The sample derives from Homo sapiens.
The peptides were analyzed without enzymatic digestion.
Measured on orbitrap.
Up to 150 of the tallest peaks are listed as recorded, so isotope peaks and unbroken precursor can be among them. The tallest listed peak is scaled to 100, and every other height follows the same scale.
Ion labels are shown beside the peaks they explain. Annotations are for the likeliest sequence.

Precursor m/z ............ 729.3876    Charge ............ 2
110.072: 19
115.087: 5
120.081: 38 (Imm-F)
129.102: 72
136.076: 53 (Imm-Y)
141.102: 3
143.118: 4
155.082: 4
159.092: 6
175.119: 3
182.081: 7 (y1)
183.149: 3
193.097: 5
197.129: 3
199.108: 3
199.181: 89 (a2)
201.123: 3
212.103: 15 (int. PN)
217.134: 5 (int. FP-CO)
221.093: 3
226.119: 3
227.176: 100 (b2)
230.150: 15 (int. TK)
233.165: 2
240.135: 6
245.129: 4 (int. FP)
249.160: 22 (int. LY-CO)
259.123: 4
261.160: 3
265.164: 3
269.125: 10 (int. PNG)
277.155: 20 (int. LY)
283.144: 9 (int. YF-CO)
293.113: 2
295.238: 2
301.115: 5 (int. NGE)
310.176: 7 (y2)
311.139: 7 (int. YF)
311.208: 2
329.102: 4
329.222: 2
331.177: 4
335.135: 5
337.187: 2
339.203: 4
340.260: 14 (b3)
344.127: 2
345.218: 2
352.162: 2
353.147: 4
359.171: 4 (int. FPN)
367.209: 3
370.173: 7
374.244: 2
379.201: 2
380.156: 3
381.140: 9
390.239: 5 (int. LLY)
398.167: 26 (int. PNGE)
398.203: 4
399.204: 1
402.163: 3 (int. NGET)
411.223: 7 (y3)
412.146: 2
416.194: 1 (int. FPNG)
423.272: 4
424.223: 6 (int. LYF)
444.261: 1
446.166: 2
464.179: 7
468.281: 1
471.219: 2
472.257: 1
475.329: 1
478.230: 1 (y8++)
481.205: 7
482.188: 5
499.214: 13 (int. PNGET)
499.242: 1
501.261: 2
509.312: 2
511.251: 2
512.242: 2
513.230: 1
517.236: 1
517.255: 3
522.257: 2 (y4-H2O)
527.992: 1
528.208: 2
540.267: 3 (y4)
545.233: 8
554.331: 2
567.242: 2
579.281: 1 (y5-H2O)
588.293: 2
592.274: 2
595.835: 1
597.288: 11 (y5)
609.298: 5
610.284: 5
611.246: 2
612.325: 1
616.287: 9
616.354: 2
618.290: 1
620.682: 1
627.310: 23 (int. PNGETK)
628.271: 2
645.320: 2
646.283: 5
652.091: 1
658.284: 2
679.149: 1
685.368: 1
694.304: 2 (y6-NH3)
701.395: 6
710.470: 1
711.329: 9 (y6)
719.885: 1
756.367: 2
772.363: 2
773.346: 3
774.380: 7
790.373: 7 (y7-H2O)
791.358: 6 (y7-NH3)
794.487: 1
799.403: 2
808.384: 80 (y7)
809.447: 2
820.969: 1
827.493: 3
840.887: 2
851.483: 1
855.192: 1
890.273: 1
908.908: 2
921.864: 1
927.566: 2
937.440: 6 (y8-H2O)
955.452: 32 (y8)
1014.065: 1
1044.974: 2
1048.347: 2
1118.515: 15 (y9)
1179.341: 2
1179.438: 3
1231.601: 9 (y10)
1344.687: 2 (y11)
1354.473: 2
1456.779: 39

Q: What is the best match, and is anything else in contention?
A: ILLYFPNGETKY, 99%

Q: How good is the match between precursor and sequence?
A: That is an error of +0.3 ppm, since the calculated m/z is 729.3874.